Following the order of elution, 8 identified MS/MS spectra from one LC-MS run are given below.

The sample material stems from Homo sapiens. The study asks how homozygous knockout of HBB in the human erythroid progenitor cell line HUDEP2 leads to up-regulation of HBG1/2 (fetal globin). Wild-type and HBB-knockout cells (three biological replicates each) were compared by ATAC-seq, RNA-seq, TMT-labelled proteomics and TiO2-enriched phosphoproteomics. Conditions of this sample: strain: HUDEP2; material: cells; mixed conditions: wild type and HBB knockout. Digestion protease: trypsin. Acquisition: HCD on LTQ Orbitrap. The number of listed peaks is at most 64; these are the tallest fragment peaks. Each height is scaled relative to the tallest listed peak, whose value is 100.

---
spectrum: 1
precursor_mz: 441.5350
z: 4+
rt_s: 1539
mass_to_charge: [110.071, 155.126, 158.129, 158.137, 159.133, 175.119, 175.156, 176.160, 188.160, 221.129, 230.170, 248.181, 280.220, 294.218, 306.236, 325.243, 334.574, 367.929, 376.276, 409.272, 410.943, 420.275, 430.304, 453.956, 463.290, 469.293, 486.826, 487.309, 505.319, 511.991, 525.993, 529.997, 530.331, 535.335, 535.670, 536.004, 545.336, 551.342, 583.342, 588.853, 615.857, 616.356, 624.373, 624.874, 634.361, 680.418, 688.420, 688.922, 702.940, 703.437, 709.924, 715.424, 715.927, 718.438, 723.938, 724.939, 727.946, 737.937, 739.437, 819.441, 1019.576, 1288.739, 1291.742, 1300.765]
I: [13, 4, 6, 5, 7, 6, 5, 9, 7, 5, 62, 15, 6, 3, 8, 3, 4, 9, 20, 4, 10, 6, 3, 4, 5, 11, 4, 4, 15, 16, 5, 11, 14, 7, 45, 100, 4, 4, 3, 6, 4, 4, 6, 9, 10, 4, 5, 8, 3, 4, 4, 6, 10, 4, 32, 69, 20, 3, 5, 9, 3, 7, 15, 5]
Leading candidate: (tmt)-K(tmt)K(tmt)GQEEK(tmt), probability 0.90
Error: -0.9 ppm
Backbone bonds with an ion: 6 of 6
Assignments: cleaved tag = 230.170, b1++ = 294.218, b3+++ = 334.574, y1 = 376.276, b5+++ = 420.275, b6+++ = 463.290, y2-H2O = 487.309, y2 = 505.319, y6++ = 588.853, y3-H2O = 616.356, y3 = 634.361, y5 = 819.441

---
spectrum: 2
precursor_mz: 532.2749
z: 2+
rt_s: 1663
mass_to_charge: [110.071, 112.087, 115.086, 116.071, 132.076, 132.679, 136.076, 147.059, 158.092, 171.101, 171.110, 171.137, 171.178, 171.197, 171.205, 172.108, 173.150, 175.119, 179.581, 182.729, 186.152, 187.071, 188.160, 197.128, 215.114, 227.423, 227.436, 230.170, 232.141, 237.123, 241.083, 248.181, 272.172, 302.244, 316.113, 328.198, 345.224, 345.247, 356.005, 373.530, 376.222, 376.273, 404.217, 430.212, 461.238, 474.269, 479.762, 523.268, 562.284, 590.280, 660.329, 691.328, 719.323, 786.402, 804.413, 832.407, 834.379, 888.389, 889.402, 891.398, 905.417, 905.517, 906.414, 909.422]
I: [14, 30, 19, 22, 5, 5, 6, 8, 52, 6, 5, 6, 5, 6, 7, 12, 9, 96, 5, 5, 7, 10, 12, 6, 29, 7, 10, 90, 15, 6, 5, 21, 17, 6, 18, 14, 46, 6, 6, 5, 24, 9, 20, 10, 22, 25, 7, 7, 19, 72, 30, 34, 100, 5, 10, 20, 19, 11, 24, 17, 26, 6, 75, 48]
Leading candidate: [+229.1629]-C[+71.0371]GEELGR, probability 0.90
Assignments: immonium R-NH3 = 112.087, y1-NH3 = 158.092, y1 = 175.119, internal GE = 187.071, y2-NH3 = 215.114, cleaved tag = 230.170, y2 = 232.141, internal GEE = 316.113, y3-NH3 = 328.198, y3 = 345.224, a1 = 376.222, b1 = 404.217, b2 = 461.238, y4 = 474.269, precursor-H2O++ = 523.268, a3 = 562.284, b3 = 590.280, y6 = 660.329, a4 = 691.328, b4 = 719.323, a5 = 804.413, b5 = 832.407

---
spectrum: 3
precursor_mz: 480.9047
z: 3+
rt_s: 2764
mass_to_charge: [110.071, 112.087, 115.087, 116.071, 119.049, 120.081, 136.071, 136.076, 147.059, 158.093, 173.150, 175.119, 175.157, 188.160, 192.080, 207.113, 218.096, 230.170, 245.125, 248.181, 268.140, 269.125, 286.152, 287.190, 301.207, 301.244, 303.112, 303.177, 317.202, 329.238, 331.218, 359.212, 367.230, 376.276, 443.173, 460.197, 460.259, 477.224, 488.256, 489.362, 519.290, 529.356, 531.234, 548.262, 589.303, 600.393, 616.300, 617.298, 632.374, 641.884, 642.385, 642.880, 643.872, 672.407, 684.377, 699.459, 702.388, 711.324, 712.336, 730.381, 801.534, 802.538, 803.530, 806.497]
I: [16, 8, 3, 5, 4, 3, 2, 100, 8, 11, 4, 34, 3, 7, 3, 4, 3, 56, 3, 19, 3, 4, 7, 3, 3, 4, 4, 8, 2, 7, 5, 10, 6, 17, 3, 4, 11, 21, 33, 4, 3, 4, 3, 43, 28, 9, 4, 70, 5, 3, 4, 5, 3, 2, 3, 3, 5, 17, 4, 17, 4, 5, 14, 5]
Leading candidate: [+229.1629]-EEELYAC[+71.0371]QR, probability 0.90
Assignments: immonium R-NH3 = 112.087, immonium Y = 136.076, y1-NH3 = 158.093, y1 = 175.119, cleaved tag = 230.170, y2-NH3 = 286.152, internal C[+71.0371]Q = 303.112, y2 = 303.177, a1 = 331.218, b1 = 359.212, y3-NH3 = 460.197, a2 = 460.259, y3 = 477.224, b2 = 488.256, y4-NH3 = 531.234, y4 = 548.262, a3 = 589.303, b3 = 617.298, a4 = 702.388, y5 = 711.324, b4 = 730.381

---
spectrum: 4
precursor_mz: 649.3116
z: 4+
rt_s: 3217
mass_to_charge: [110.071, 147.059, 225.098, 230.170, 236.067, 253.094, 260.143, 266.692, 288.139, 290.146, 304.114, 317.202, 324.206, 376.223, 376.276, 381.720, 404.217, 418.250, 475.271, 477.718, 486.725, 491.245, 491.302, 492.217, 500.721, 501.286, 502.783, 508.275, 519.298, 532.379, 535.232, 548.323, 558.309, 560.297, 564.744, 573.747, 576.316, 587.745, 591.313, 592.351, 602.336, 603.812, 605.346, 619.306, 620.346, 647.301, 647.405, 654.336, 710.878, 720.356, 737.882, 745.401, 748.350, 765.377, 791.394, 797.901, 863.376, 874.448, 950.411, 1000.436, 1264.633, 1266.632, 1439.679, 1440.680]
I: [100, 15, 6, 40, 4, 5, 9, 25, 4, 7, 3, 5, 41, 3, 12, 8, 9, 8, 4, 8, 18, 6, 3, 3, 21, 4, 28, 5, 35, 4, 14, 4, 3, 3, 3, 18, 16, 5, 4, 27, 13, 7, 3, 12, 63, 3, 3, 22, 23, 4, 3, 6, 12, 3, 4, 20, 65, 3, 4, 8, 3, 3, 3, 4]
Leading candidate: [+229.1629]-C[+71.0371]SQEDHC[+71.0371]LTSDLEDDRK[+229.1629], probability 0.90
Assignments: immonium H = 110.071, internal DH-CO = 225.098, cleaved tag = 230.170, internal DH = 253.094, internal C[+71.0371]L-CO = 260.143, y2++ = 266.692, internal C[+71.0371]L = 288.139, internal TSD = 304.114, y3++ = 324.206, a1 = 376.223, y1 = 376.276, y4++ = 381.720, b1 = 404.217, b2 = 491.245, b6++ = 500.721, y6++ = 502.783, y2 = 532.379, y7++ = 560.297, b7++ = 587.745, a3 = 591.313, y8++ = 603.812, b3 = 619.306, y3 = 647.405, y9++ = 654.336, y10++ = 710.878, a4 = 720.356, y4-NH3 = 745.401, b4 = 748.350, y11++ = 797.901, b5 = 863.376, y5-NH3 = 874.448, b6 = 1000.436

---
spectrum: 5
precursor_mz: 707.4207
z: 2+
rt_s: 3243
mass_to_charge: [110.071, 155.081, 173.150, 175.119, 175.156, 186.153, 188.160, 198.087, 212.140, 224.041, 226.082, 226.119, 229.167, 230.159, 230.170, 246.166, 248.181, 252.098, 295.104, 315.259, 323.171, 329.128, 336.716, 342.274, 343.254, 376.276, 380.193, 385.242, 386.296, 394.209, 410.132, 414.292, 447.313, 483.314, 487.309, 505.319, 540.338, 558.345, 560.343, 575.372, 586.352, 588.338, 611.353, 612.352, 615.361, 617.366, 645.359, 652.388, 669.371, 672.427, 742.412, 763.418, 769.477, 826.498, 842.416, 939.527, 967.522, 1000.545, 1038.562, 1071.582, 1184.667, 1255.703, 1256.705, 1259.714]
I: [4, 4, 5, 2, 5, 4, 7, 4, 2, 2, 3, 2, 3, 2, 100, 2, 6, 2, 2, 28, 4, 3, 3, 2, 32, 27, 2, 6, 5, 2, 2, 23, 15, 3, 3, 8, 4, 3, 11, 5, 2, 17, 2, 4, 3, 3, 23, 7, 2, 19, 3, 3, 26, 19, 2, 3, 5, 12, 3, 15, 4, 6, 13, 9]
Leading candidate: [+229.1629]-IAC[+71.0371]GPPQAK[+229.1629], probability 0.90
Assignments: internal GP = 155.081, internal PQ = 226.119, cleaved tag = 230.170, a1 = 315.259, internal PPQ = 323.171, internal C[+71.0371]GP = 329.128, y4++ = 336.716, b1 = 343.254, y1 = 376.276, internal GPPQ = 380.193, y5++ = 385.242, a2 = 386.296, internal PPQA = 394.209, b2 = 414.292, y2 = 447.313, y3-NH3 = 558.345, a3 = 560.343, y3 = 575.372, b3 = 588.338, a4 = 617.366, b4 = 645.359, y4 = 672.427, b5 = 742.412, y5 = 769.477, y6 = 826.498, a7 = 939.527, b7 = 967.522, y7 = 1000.545, b8 = 1038.562, y8 = 1071.582

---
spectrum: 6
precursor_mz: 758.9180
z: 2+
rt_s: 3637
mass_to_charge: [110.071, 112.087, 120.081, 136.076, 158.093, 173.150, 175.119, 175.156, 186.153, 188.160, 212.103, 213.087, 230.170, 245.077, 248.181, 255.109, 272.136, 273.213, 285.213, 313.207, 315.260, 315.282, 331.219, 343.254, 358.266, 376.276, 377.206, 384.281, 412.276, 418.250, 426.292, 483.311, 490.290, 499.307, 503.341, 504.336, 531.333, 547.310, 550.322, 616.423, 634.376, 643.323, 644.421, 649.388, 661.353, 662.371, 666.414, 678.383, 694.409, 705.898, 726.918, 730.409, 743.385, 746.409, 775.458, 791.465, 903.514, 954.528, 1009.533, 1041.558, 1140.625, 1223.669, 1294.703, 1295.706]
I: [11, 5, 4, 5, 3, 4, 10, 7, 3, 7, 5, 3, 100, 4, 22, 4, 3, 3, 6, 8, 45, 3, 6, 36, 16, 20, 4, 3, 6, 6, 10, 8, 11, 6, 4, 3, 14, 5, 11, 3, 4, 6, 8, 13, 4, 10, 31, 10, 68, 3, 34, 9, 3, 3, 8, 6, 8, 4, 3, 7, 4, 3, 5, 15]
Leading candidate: [+229.1629]-M[+15.9949]VSYIQC[+71.0371]K[+229.1629], probability 0.90
Assignments: immonium Y = 136.076, cleaved tag = 230.170, y1-H2O = 358.266, y1 = 376.276, b1 = 377.206, b2-CH4SO = 412.276, b3-CH4SO = 499.307, y2 = 550.322, y3-NH3 = 661.353, b4-CH4SO = 662.371, y3 = 678.383, precursor-CH4SO++ = 726.918, b5-CH4SO = 775.458, y4 = 791.465, b6-CH4SO = 903.514, y5 = 954.528, y6 = 1041.558, y7 = 1140.625

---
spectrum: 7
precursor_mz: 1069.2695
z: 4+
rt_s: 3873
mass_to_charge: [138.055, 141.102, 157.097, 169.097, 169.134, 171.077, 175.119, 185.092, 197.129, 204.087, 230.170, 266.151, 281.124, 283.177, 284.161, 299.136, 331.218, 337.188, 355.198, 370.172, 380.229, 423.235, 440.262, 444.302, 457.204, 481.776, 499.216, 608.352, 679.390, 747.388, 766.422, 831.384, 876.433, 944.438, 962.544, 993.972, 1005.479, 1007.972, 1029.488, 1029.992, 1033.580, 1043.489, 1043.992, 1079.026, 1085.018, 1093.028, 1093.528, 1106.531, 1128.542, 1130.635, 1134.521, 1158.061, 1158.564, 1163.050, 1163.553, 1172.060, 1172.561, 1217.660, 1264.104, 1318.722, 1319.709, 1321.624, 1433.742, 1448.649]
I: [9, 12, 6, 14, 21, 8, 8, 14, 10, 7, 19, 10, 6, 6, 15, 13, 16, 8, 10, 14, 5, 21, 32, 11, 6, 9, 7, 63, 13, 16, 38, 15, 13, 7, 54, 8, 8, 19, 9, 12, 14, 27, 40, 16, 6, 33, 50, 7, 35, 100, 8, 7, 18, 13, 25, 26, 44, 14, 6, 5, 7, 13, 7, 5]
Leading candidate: [+229.1629]-TLC[+71.0371]EEEEEGQGRPQQAVASPSNAEDTSPAPVSAPAPPAR, probability 0.90
Assignments: internal PA-CO = 141.102, internal SP-CO = 157.097, internal PA = 169.097, internal PV-CO = 169.134, y1 = 175.119, internal SP = 185.092, internal PV = 197.129, cleaved tag = 230.170, internal PAP = 266.151, internal PSN-H2O = 281.124, internal PVS = 284.161, internal PSN = 299.136, b1 = 331.218, internal APAP = 337.188, internal VASP = 355.198, internal PSNA = 370.172, y4-NH3 = 423.235, y4 = 440.262, b2 = 444.302, y10++ = 481.776, internal PSNAE = 499.216, y6 = 608.352, y7 = 679.390, b4 = 747.388, y8 = 766.422, b12++ = 831.384, b5 = 876.433, y10 = 962.544, b6 = 1005.479, b15++ = 1007.972, y11 = 1033.580, b16++ = 1043.489, b16++ M+1 = 1043.992, b17++ = 1093.028, b17++ M+1 = 1093.528, a7 = 1106.531, b18++ = 1128.542, y12 = 1130.635, b7 = 1134.521, b19-H2O++ = 1163.050, b19-NH3++ = 1163.553, b19++ = 1172.060, b19++ M+1 = 1172.561, y13 = 1217.660, b21++ = 1264.104, y14 = 1318.722, y15 = 1433.742, b10 = 1448.649

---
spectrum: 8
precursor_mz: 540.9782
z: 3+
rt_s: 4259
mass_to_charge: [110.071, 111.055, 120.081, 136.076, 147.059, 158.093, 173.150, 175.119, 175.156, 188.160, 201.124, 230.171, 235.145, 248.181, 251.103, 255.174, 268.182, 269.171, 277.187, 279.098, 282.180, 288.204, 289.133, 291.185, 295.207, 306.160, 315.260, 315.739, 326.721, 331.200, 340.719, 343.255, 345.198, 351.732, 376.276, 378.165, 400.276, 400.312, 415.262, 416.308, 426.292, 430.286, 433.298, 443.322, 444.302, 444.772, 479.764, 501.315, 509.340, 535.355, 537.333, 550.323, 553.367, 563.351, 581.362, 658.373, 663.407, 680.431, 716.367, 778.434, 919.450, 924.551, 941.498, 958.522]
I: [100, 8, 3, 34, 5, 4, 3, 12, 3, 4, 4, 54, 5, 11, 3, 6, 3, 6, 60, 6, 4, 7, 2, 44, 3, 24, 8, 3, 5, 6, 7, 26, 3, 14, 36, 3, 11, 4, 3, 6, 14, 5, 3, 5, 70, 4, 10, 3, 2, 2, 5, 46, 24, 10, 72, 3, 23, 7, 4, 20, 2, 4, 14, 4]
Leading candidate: [+229.1629]-LTHVYDLC[+71.0371]K[+229.1629], probability 0.90
Assignments: immonium H = 110.071, immonium Y = 136.076, cleaved tag = 230.171, internal YD-CO = 251.103, internal YD = 279.098, b3-H2O++ = 282.180, b3++ = 291.185, a1 = 315.260, b4++ = 340.719, b1 = 343.255, y1 = 376.276, internal VYD = 378.165, a2 = 416.308, b2-H2O = 426.292, b2 = 444.302, b6++ = 479.764, y2 = 550.323, a3 = 553.367, b3-H2O = 563.351, b3 = 581.362, y3 = 663.407, b4 = 680.431, y4 = 778.434, y5 = 941.498, b6 = 958.522